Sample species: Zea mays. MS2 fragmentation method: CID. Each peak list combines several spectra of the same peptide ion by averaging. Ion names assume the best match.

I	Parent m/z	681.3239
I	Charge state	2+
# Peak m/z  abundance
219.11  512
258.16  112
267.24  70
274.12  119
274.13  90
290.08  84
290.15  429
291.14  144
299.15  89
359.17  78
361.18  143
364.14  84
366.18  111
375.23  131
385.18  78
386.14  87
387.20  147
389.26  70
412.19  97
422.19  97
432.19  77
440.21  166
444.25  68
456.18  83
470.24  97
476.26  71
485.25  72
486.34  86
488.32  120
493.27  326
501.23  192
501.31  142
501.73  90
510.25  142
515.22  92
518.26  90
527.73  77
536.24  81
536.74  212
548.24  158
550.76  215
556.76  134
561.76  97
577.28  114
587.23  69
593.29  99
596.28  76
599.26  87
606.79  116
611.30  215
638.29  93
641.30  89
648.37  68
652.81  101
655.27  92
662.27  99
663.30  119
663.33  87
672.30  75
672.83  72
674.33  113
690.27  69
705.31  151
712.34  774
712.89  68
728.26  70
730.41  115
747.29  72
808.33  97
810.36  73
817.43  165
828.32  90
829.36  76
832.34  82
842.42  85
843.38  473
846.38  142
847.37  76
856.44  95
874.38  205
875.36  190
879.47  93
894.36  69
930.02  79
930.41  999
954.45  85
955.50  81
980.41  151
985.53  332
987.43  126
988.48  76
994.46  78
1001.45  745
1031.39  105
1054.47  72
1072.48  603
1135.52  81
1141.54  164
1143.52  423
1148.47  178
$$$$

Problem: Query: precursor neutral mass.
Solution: 1360.633 Da, calculated as (m/z − 1.00728) × 2.

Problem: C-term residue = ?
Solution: Lysine, K.

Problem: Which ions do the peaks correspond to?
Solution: {"b2": 219.11, "internal TTA": 274.13, "b3": 290.15, "b3 isotope": 291.14, "b4": 361.18, "internal AYE": 364.14, "y7^2+": 422.19, "y9^2+": 501.23, "y9^2+ isotope": 501.73, "y4": 510.25, "y5-H2O": 593.29, "y5": 611.30, "y6": 712.34, "y7": 843.38, "y8": 930.41, "y9": 1001.45, "y10-H2O": 1054.47, "y10": 1072.48, "y11": 1143.52}

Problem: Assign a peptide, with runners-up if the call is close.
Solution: {"AFAAASMTTAYEK": 0.99}